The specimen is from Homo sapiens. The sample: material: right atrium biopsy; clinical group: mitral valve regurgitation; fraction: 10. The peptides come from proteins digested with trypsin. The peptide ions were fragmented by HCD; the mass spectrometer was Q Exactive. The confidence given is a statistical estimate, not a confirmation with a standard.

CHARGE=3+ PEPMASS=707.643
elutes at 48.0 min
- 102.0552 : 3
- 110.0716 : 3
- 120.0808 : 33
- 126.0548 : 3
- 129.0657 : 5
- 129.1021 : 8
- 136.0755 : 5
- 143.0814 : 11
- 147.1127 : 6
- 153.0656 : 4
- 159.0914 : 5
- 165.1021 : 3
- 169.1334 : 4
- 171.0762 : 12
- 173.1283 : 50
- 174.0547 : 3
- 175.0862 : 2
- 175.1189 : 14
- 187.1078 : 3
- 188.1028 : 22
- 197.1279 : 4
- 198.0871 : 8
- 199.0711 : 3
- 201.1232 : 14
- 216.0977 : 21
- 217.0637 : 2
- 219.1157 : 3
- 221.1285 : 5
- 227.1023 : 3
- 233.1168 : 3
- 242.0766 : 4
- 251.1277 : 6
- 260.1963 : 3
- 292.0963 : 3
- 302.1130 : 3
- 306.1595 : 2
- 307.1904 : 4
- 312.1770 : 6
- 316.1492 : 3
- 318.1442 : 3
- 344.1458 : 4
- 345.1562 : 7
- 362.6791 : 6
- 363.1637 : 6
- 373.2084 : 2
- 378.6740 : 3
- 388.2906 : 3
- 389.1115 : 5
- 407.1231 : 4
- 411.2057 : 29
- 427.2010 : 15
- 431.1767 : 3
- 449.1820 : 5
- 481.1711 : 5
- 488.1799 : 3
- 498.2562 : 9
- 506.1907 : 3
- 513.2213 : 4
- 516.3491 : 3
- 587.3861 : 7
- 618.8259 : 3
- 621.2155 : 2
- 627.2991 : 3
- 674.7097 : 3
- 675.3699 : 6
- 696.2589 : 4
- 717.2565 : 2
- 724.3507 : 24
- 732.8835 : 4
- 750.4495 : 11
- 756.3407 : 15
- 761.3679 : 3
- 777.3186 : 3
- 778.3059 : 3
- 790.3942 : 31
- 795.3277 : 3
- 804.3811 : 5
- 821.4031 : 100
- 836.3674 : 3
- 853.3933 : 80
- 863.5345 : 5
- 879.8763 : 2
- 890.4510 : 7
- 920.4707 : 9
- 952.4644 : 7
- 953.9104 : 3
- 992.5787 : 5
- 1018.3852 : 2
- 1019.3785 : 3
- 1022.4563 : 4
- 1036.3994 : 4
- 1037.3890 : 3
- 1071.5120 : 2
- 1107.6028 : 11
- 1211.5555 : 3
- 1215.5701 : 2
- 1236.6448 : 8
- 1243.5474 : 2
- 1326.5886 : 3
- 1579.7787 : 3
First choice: NTFW[+31.9898]DVDGSM[+15.9949]VPPEWHR, 90%
Mods: dioxidation on W4 and oxidation on M10
Elemental formula: C94H129N25O30S
Explained intensity: 45%
Cleavages seen: 12 of 16
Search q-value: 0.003
Source protein: NADH dehydrogenase [ubiquinone] 1 alpha subcomplex subunit 12 (NDUFA12, Q9UI09)
Protein positions: 72-88
Protein's organism: Homo sapiens
Observed mass: 2119.907 Da
Explained peaks: 175.1189 = y1 | 312.1770 = y2 | 498.2562 = y3 | 627.2991 = y4 | 724.3507 = y5 | 362.6791 = y5^2 | 821.4031 = y6 | 411.2057 = y6^2 | 920.4707 = y7 | 1211.5555 = y10 | 1326.5886 = y11 | 879.8763 = y14^2 | 216.0977 = b2 | 363.1637 = b3 | 696.2589 = b5 | 795.3277 = b6 | 804.3811 = y6-NH3 | 198.0871 = b2-H2O | 199.0711 = b2-NH3 | 345.1562 = b3-H2O | 777.3186 = b6-H2O | 778.3059 = b6-NH3 | 1036.3994 = b9-H2O | 1037.3890 = b9-NH3 | 188.1028 = a2 | 169.1334 = int VP-CO | 197.1279 = int VP | 227.1023 = int PE | 292.0963 = int GSM[+15.9949] | 407.1231 = int DGSM[+15.9949] | 481.1711 = int FW[+31.9898]D | 102.0552 = immonium E | 110.0716 = immonium H | 120.0808 = immonium F | 159.0914 = immonium W